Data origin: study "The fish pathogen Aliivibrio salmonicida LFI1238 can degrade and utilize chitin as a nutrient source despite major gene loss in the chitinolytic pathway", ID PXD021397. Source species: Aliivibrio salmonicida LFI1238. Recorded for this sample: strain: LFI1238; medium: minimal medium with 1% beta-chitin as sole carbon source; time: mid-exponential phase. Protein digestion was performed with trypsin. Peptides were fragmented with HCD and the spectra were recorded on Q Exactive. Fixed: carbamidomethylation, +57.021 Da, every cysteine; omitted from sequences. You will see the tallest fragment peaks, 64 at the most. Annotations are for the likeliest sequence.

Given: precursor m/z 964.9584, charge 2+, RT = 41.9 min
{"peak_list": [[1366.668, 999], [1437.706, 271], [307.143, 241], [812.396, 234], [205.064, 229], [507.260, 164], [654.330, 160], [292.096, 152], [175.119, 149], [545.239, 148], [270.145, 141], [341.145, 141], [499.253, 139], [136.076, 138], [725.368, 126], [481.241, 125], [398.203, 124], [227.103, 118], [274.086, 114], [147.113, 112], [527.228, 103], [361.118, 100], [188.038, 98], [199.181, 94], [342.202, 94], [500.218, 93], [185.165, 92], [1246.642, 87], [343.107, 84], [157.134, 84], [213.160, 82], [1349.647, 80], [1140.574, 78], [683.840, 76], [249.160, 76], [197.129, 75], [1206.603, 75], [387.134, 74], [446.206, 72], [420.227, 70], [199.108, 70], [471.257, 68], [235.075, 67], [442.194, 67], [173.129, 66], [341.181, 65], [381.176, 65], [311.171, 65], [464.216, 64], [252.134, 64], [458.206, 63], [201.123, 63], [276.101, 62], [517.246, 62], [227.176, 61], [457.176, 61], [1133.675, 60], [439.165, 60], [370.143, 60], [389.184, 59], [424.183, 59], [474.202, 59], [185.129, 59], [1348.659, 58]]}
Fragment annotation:
147.113  y1
307.143  y2
420.227  y3
507.260  y4
654.330  y5
725.368  y6
812.396  y7
1140.574  y10
1366.668  y12
683.840  y12^2
1437.706  y13
205.064  b2
292.096  b3
1348.659  y12-H2O
1349.647  y12-NH3
274.086  b3-H2O
361.118  b4-H2O
474.202  b5-H2O
499.253  b6-CH4SO
545.239  b6-H2O
157.134  internal LA-CO
173.129  internal SL-CO
185.129  internal LA
199.108  internal PE-CO
201.123  internal SL
227.103  internal PE
235.075  internal M(ox)S
341.145  internal PEN
442.194  internal PENT
Top candidate: GM(ox)SSLAPENTLSAFSLCK (prob. 0.99)
Molecular formula: C81H133N21O29S2
Theoretical neutral mass: 1927.9019 Da
Precursor mass error: +0.2 ppm
Explained intensity: 60%
Neutral mass: 1927.902 Da
Order not shown by the fragments: G1-M2, S4-L5, P7-E8, N9-L11